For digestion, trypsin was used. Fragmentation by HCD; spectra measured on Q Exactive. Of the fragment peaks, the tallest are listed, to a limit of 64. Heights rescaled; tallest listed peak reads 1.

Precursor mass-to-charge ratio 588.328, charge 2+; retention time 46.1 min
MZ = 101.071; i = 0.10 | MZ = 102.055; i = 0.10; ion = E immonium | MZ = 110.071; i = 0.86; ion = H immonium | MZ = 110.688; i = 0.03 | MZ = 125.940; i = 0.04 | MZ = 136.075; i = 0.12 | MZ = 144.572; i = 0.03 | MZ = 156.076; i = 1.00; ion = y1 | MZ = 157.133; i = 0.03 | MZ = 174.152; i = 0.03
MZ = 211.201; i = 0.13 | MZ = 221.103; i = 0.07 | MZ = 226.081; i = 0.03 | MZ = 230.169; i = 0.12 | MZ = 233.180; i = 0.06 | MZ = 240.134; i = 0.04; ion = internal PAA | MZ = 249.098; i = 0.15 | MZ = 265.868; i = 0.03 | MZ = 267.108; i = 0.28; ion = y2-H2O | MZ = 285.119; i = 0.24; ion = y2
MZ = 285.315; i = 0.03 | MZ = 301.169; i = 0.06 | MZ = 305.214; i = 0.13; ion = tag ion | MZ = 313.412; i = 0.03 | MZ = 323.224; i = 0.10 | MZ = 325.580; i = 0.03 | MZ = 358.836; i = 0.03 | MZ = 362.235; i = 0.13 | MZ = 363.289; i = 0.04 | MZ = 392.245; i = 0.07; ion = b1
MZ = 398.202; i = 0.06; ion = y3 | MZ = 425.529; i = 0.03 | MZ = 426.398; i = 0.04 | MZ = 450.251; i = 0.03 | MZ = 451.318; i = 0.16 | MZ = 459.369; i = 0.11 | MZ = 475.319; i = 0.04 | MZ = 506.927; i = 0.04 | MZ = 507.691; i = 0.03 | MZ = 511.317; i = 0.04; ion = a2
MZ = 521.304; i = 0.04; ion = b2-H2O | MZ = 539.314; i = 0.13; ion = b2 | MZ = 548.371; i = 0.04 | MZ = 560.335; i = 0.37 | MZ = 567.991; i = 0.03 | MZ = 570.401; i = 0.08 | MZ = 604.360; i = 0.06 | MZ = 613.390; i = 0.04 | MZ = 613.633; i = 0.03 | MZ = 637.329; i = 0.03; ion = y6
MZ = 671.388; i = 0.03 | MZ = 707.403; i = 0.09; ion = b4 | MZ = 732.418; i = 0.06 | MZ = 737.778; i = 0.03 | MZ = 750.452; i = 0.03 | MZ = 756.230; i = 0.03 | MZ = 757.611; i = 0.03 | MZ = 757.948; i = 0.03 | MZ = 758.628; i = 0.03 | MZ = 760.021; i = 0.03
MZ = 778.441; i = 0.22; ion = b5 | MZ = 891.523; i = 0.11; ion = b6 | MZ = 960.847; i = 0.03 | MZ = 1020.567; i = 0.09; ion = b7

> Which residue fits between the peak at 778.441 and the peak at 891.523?
Between the peaks lies a gap of 113.082, matching leucine or isoleucine (L/I), for which the residue mass is 113.084.

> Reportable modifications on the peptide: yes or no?
Yes, a TMTpro tag on the N-terminus.

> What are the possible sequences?
(+304.21)-SFPAAIEH, probability 90%